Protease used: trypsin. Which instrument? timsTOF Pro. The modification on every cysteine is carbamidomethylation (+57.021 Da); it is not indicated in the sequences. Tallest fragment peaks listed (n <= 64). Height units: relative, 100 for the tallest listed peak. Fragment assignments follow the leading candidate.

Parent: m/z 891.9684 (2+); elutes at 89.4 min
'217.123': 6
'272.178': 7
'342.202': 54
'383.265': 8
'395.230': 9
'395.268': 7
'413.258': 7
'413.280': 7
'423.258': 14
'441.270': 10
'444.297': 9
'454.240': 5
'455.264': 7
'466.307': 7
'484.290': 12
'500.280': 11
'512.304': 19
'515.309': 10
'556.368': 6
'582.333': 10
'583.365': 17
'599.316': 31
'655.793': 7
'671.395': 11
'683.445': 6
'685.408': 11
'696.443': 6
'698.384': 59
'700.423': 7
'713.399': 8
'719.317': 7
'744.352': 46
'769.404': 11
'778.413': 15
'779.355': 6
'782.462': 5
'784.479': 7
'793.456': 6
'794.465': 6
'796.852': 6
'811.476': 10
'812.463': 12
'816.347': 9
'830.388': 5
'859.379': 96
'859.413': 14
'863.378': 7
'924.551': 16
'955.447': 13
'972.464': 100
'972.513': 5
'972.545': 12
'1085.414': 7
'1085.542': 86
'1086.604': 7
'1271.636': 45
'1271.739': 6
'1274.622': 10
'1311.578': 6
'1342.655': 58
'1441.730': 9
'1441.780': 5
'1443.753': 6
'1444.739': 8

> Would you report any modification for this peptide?
The answer is no.

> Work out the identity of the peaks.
{"500.280": "y4", "744.352": "y6", "859.379": "y7", "972.464": "y8", "1085.542": "y9", "1271.636": "y10", "1342.655": "y11", "1441.730": "y12", "342.202": "b3", "441.270": "b4", "512.304": "b5", "698.384": "b6", "811.476": "b7", "924.551": "b8", "955.447": "y8-17", "769.404": "y13-17(2+)", "423.258": "b4-18", "793.456": "b7-18", "383.265": "int VLVA", "413.258": "int WLI", "484.290": "int AWLI", "794.465": "b7-18 iso1"}

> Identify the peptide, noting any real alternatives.
EVLVAWLIDDEPVER
Confidence in the match: 0.99

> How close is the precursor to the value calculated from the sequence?
The calculated m/z comes out at 891.9673, for an error of +1.3 ppm.